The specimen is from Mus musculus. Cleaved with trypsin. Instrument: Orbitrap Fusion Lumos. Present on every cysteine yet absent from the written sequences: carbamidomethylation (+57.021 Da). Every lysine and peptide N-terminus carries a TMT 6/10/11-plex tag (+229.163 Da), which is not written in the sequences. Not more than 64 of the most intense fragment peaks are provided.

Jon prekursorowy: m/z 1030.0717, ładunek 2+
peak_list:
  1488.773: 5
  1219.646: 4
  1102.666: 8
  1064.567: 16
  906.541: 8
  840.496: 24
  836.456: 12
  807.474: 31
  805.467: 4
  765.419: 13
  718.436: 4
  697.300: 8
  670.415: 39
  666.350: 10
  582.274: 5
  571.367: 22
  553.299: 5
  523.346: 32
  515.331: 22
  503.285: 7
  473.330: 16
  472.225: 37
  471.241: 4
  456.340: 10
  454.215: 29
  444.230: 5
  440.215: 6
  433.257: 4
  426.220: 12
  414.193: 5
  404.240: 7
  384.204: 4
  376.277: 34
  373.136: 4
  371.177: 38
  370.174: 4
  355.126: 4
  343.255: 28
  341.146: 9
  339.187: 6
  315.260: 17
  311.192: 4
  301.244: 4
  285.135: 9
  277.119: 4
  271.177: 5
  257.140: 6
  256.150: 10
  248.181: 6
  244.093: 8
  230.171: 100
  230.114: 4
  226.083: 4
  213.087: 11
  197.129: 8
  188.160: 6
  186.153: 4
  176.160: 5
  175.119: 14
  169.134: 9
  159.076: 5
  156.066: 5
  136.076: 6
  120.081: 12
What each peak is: 120.081 is Imm-F, 175.119 is y1+, 230.171 is cleaved tag, 271.177 is y2-NH3+, 315.260 is a1+, 341.146 is int PDQ, 343.255 is b1+, 440.215 is int PDQV, 456.340 is b2+, 515.331 is y4+, 553.299 is int PDQVL, 571.367 is b3+, 718.436 is b4+, 805.467 is b5+, 840.496 is y7+, 1219.646 is b9+, 1488.773 is y13+
Putative peptide: ILDFSTTPDLPDQVLR (prob. 99%)
Formula: C90[13C]4H152N21[15N]O29
Explained intensity: 36%
Cleavages seen: 8 of 15
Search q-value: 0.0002
Source protein: Rap guanine nucleotide exchange factor 2 (Rapgef2, Q8CHG7)
Protein positions: 596-611
Species: Mus musculus
Order taken from the database: T6-D9, L10-D12, Q13-L15